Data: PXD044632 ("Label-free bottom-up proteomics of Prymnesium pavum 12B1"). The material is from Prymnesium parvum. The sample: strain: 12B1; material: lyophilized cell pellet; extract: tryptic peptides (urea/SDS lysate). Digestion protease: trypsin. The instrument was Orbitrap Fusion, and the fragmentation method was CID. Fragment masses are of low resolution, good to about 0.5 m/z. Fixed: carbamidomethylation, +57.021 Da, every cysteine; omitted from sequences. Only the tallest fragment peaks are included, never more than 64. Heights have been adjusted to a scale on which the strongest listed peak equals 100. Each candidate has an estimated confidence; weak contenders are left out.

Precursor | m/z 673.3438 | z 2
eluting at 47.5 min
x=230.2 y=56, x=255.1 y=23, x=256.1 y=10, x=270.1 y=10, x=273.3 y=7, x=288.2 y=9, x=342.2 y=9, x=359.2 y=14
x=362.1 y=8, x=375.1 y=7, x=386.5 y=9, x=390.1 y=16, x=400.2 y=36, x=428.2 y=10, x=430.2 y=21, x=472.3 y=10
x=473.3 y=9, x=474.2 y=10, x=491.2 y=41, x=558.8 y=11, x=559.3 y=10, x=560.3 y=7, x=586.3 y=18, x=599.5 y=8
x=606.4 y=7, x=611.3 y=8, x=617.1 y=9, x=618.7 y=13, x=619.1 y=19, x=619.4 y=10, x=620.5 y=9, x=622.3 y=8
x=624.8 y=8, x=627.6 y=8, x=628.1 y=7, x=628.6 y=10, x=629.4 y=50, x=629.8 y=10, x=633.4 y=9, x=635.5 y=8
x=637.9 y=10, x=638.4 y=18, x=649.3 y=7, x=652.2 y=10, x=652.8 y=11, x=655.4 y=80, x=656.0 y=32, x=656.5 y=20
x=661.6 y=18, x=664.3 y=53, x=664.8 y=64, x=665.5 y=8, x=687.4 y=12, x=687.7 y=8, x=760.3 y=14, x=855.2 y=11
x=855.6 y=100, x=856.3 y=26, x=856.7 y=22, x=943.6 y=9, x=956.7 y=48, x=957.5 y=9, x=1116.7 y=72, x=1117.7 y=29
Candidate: TQCTPATGVAAIR - confident
Formula: C55H96N18O19S; Precursor error: -6.6 ppm; Matched intensity: 45%; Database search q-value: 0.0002; Taxon: Prymnesium parvum; Residues whose order the peaks leave open: T1-Q2, P5-A6, G8-V9, I12-R13
Ion assignments: y2 = 288.2; y3 = 359.2; y4 = 430.2; y6 = 586.3; y7 = 687.4; y9 = 855.6; y10 = 956.7; y11 = 1116.7; y11 2+ = 558.8; b2 = 230.2; b3 = 390.1; b4 = 491.2; b7 = 760.3; y2-H2O = 270.1; y3-NH3 = 342.2; b4-NH3 = 474.2; a3 = 362.1; precursor-H2O 2+ = 664.8; y10 isotope = 957.5; y11 isotope = 1117.7